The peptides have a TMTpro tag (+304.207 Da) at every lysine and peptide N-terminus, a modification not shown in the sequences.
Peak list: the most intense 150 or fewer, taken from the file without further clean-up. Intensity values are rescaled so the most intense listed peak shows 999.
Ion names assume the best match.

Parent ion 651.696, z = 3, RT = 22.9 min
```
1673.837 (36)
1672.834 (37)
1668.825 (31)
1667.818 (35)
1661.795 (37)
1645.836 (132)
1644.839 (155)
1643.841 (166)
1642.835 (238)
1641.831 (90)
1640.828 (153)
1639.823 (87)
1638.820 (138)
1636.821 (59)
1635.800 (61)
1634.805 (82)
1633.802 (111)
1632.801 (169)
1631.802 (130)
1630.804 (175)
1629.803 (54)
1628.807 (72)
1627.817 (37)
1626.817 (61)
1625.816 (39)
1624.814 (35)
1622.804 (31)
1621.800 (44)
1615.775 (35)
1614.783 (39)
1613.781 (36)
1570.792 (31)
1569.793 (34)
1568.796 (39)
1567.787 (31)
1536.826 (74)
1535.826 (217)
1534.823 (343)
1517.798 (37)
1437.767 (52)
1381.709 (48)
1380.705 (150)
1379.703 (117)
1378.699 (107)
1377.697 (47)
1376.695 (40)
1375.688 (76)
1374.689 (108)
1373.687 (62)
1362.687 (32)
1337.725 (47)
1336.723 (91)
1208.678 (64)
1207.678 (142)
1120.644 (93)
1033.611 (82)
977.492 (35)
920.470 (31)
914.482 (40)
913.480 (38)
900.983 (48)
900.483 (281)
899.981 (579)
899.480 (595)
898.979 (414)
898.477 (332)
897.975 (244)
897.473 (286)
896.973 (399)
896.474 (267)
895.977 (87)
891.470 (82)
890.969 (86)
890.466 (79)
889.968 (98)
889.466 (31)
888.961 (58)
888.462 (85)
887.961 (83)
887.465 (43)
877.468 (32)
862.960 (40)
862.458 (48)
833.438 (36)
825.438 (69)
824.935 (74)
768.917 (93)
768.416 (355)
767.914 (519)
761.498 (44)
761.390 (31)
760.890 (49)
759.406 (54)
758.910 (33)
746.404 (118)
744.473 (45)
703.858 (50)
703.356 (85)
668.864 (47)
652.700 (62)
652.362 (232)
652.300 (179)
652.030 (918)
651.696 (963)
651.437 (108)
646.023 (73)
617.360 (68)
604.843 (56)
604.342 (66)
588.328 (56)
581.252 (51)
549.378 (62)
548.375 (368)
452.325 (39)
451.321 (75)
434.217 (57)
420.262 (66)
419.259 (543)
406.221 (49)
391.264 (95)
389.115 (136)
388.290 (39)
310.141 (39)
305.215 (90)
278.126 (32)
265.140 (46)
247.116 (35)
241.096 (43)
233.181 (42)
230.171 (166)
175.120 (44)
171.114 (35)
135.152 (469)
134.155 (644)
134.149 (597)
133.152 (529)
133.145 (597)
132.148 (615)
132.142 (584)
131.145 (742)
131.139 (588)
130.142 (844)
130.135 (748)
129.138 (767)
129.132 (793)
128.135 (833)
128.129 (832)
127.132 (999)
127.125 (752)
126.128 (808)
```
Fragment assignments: 451.321 -> y1 | 548.375 -> y2 | 761.498 -> y4 | 1033.611 -> y7 | 1120.644 -> y8 | 1207.678 -> y9 | 604.342 -> y9²⁺ | 1336.723 -> y10 | 668.864 -> y10²⁺ | 1437.767 -> y11 | 1534.823 -> y12 | 767.914 -> y12²⁺ | 419.259 -> b1 | 617.360 -> b3 | 746.404 -> b4 | 833.438 -> b5 | 920.470 -> b6 | 977.492 -> b7 | 703.356 -> b11²⁺ | 744.473 -> y4-NH3 | 1517.798 -> y12-NH3 | 758.910 -> y12-H2O²⁺ | 759.406 -> y12-NH3²⁺ | 391.264 -> a1 | 646.023 -> precursor-NH3³⁺ | 651.696 -> precursor³⁺ | 305.215 -> cleaved tag | 126.128 -> reporter ion | 127.125 -> reporter ion | 127.132 -> reporter ion | 128.129 -> reporter ion | 128.135 -> reporter ion | 129.132 -> reporter ion | 129.138 -> reporter ion | 130.135 -> reporter ion | 130.142 -> reporter ion | 131.139 -> reporter ion | 131.145 -> reporter ion | 132.142 -> reporter ion | 132.148 -> reporter ion | 133.145 -> reporter ion | 133.152 -> reporter ion | 134.149 -> reporter ion | 134.155 -> reporter ion | 135.152 -> reporter ion | 420.262 -> b1 isotope | 452.325 -> y1 isotope | 549.378 -> y2 isotope | 604.843 -> y9²⁺ isotope | 652.030 -> precursor³⁺ isotope | 652.362 -> precursor³⁺ 2nd isotope | 652.700 -> precursor³⁺ 3rd isotope | 703.858 -> b11²⁺ isotope | 768.416 -> y12²⁺ isotope | 768.917 -> y12²⁺ 2nd isotope | 1208.678 -> y9 isotope | 1337.725 -> y10 isotope | 1535.826 -> y12 isotope | 1536.826 -> y12 2nd isotope
Suggested sequence: NPTESSGNTGRPK (0.99)
Modifications: only the fixed ones | Elemental formula: C69[13C]14H139N21[15N]4O28 | Explained intensity: 68% | Backbone bonds with an ion: 10 of 12 | Protein match: Metabotropic glycine receptor (Gpr158, Q8C419) | Position in protein: 791-803 | Taxon: Mus musculus | Stretches of unproven order: N8-T9, G10-R11

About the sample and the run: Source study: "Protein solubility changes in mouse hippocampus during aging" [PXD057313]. Sampled organism(s): Mus musculus. Experimental condition: run type: fraction series; material: hippocampus; fraction: 40. The digest was prepared with trypsin. The instrument in this experiment was Orbitrap Exploris 480; ions were fragmented by HCD.